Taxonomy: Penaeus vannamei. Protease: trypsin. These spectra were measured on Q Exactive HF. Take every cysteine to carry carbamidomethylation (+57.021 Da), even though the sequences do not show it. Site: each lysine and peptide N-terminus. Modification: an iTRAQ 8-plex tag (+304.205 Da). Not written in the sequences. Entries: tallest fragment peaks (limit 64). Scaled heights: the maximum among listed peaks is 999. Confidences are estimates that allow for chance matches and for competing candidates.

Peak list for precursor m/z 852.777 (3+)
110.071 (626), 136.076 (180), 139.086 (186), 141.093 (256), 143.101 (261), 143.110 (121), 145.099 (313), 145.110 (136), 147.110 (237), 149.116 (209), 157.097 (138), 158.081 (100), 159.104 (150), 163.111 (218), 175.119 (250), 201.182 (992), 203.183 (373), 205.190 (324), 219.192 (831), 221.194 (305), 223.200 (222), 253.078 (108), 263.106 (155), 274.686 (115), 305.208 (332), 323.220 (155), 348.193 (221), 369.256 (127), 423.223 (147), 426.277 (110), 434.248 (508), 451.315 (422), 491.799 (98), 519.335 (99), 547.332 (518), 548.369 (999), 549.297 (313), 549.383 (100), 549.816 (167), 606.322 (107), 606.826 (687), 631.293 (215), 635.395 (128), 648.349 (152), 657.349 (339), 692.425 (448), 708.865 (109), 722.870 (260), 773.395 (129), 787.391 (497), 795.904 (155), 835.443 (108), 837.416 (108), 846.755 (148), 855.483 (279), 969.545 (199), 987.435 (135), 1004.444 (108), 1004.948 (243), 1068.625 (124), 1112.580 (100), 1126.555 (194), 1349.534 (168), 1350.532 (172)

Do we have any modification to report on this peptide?
None.

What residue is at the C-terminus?
K (lysine).

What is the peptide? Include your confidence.
KNMDDTMEQYGSPK (near certain)

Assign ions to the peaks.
{"136.076": "imm. Y", "274.686": "y2^2", "369.256": "b1^2", "426.277": "b2^2", "451.315": "y1", "491.799": "b3^2", "548.369": "y2", "606.826": "b5^2", "635.395": "y3", "648.349": "b6-H2O^2", "657.349": "b6^2", "692.425": "y4", "722.870": "b7^2", "787.391": "b8^2", "855.483": "y5", "1112.580": "y7"}